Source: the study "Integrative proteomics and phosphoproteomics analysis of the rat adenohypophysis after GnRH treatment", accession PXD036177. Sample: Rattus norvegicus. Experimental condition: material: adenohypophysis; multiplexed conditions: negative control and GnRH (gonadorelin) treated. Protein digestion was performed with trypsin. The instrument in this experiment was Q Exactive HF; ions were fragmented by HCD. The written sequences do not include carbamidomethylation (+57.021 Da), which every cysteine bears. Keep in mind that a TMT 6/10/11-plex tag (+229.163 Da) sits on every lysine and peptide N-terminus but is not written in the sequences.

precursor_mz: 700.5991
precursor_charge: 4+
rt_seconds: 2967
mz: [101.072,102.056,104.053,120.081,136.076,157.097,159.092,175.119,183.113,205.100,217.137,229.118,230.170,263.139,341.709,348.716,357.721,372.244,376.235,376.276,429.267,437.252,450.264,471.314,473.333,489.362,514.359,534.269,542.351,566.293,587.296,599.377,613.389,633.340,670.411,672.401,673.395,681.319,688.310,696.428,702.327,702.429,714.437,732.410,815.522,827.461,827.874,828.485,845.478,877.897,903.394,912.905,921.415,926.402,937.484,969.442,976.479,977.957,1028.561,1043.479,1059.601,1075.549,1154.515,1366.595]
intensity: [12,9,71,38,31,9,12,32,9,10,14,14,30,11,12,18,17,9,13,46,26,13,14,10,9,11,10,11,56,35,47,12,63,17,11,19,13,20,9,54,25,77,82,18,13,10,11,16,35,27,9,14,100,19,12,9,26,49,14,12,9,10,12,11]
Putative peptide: AAGLATMISTMRPDIDNMDEYVR
Posterior probability: 99%
Modifications: only the fixed ones; Molecular formula: C115[13C]4H196N31[15N]O39S3; Theoretical neutral mass: 2798.3604 Da; Mass error: +2.5 ppm; Share of listed intensity explained: 59%; Bonds covered: 15 of 22; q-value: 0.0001; From protein: Splicing factor 3B subunit 1 (Sf3b1, G3V7T6); Location: 603-625; Protein's organism: Rattus norvegicus; Neutral mass: 2798.367 Da
Matched peaks: 102.056 is imm. E, 104.053 is imm. M, 136.076 is imm. Y, 175.119 is y1, 229.118 is DI internal, 230.170 is intact tag, 263.139 is YV internal, 372.244 is b2, 429.267 is b3, 437.252 is y3, 514.359 is a4, 542.351 is b4, 566.293 is y4, 613.389 is b5, 681.319 is y5, 696.428 is b6-H2O, 714.437 is b6, 827.461 is b7-H2O, 845.478 is b7, 877.897 is y14++, 912.905 is y15-NH3++, 921.415 is y15++, 926.402 is y7, 937.484 is b16++, 969.442 is y16-NH3++, 977.957 is y16++, 1043.479 is y17++, 1154.515 is y9, 1366.595 is y11